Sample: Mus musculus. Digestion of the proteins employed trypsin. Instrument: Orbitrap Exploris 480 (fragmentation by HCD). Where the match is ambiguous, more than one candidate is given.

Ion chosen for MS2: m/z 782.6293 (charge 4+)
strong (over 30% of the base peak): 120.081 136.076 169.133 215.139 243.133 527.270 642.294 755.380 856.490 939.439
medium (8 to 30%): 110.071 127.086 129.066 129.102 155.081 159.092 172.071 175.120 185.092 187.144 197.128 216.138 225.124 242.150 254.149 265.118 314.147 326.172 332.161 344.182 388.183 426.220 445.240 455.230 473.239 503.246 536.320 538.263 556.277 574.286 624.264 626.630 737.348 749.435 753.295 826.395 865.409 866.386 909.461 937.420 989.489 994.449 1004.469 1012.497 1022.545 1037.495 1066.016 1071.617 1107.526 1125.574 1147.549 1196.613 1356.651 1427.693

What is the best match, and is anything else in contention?
EIFTTLEYGPVPESHAC(cam)ALAWLDTHNR
Reliability: probable

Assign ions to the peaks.
y16^2	939.439
a2	215.139
immonium F	120.081
immonium Y	136.076
b2	243.133
y5	642.294
y4	527.270
y6	755.380
PV-CO internal	169.133
y8	1012.497
immonium W	159.092
PV internal	197.128
y19^2	1066.016
GP internal	155.081
y18^2	1037.495
y1	175.120
immonium H	110.071
TLE internal	344.182
y20^2	1147.549
y9	1125.574
y11	1356.651
y16^3	626.630
VPE internal	326.172
b5-H2O	574.286
y14^2	826.395
y12	1427.693
b4-H2O	473.239
GP-CO internal	127.086
GPV internal	254.149
y10	1196.613
y3	426.220
b2-H2O	225.124
Likely co-fragmented peptide: LHDEEIQELQAQIQEQHVQIDVDVSKPDLTAALR/5 at m/z 782.61, with b5 624.264, b6 737.348, y8 856.490, b7 865.409, b8 994.449, y10 1071.617, b9 1107.526